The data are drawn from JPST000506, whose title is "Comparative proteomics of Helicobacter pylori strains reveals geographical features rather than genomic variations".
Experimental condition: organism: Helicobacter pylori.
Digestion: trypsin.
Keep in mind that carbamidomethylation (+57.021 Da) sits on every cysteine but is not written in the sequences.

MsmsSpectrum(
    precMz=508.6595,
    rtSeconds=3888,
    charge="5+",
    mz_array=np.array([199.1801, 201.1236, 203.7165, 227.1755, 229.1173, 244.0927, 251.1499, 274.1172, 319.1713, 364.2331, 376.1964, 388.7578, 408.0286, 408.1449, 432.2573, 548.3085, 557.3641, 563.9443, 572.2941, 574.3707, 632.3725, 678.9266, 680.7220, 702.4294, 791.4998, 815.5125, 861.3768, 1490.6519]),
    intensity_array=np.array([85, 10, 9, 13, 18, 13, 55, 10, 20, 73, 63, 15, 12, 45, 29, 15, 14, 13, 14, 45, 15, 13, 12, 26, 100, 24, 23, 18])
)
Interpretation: LHIPIAGIVENMGSFVCEHCKK
Probability: 90%
Runners-up: none close
Formula: C111H179N31O31S3 | Monoisotopic mass: 2538.2545 Da | Explained intensity: 32% | Backbone bonds with an ion: 7 of 21 | From protein: Iron-sulfur cluster carrier protein (mrp, O24999) | Residues: 258-279 | Protein's organism: Helicobacter pylori | Stretches of unproven order: L1-H2, P4-I5, A6-G7, V9-V16, C17-E18, H19-K22
Fragment assignments: 251.15 is b2; 364.23 is b3; 572.29 is y4; 574.37 is b5; 702.43 is b7; 815.51 is b8; 861.38 is y6